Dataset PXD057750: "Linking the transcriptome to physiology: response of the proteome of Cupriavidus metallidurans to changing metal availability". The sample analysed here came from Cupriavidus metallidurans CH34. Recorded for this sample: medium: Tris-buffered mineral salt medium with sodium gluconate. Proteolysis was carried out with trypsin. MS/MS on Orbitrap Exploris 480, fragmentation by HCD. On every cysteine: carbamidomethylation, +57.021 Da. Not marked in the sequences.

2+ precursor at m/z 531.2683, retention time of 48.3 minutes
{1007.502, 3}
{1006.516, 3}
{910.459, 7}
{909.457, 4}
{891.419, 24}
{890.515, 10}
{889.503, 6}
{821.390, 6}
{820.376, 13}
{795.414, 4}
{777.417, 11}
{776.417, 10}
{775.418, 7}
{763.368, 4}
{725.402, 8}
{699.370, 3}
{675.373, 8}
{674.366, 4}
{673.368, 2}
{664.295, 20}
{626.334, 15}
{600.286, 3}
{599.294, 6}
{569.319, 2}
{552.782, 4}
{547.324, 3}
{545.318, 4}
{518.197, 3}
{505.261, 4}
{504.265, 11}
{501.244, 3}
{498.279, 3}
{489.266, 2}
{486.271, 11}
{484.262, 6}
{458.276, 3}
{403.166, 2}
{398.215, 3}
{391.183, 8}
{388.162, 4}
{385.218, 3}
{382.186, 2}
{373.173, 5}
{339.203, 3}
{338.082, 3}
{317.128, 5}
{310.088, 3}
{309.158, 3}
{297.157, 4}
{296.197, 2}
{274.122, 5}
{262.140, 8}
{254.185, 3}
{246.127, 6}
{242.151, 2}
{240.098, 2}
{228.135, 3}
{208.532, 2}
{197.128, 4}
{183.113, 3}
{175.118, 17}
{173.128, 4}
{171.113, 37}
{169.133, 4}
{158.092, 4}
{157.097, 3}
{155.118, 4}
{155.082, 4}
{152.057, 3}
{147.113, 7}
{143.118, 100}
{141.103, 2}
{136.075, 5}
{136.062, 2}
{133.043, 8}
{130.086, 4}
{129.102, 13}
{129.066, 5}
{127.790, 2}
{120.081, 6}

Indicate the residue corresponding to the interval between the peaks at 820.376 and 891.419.
The two peaks differ by 71.043; this matches alanine (A), residue mass 71.037.

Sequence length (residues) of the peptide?
10 amino acid residues.

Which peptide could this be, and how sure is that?
GIAGVCIEDK
Estimated probability: 0.99

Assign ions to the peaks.
143.118,a2
171.113,b2
891.419,y8
664.295,y5
129.102,y1-H2O
820.376,y7
504.265,y4
262.140,y2
391.183,y3
133.043,immonium C(cam)
147.113,y1
246.127,internal CI-CO
373.173,y3-H2O
274.122,internal CI
317.128,internal GVC
129.066,internal AG
763.368,y6
130.086,y1-NH3
388.162,internal AGVC
157.097,internal GV
228.135,internal AGV
242.151,b3
382.186,y6^2
403.166,internal CIE

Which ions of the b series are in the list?
b2 and b3.

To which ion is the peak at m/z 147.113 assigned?
m/z 147.113: y1, the last residue (K), charge 1+.

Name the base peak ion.
m/z 143.118 is a2: the first 2 residues (GI), charge 1+, minus CO.